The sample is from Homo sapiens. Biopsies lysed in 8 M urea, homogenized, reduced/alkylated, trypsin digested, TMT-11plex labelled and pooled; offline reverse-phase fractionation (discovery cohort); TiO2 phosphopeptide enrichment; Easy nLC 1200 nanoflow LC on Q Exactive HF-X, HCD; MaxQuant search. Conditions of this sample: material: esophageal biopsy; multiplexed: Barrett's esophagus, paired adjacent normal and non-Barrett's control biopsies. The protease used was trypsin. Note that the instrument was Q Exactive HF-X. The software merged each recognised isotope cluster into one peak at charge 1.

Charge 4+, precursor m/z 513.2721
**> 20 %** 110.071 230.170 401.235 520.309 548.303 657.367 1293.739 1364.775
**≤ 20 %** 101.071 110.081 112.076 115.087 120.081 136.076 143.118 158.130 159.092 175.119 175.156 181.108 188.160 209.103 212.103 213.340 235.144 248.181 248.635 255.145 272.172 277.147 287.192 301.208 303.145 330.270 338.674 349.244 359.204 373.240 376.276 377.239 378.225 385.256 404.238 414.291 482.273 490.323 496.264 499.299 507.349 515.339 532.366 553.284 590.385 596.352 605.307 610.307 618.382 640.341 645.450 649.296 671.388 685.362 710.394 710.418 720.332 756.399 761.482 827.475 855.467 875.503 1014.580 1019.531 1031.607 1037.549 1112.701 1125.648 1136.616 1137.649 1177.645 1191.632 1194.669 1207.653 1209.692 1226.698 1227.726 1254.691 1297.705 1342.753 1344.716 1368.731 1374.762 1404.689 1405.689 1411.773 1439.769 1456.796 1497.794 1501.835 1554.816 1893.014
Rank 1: (tmt)-ALTPIRDEEWGGHSPR
Est. probability: 0.99
PTMs: a TMT 6/10/11-plex tag on the N-terminus | Elemental formula: C87[13C]4H141N26[15N]O27 | Theoretical neutral mass: 2049.0595 Da | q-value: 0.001 | Source protein: Lipolysis-stimulated lipoprotein receptor (LSR, Q86X29) | Residues: 451-466 | Residues whose order the peaks leave open: P4-E8
Labelled peaks:
mz,ion
175.119,y1+ +R
272.172,y2+ +P
359.204,y3+ +S
496.264,y4+ +H
248.635,y4++
553.284,y5+ +G
277.147,y5++
610.307,y6+ +G
301.208,b1+ +(tmt)-A
414.291,b2+ +L
515.339,b3+ +T
1125.648,b8+
1254.691,b9+ +E
1497.794,b11+ +WG
1554.816,b12+ +G
255.145,y2-NH3+
1226.698,a9+
482.273,internal PIRD
110.071,imm. H
159.092,imm. W
230.170,tag ion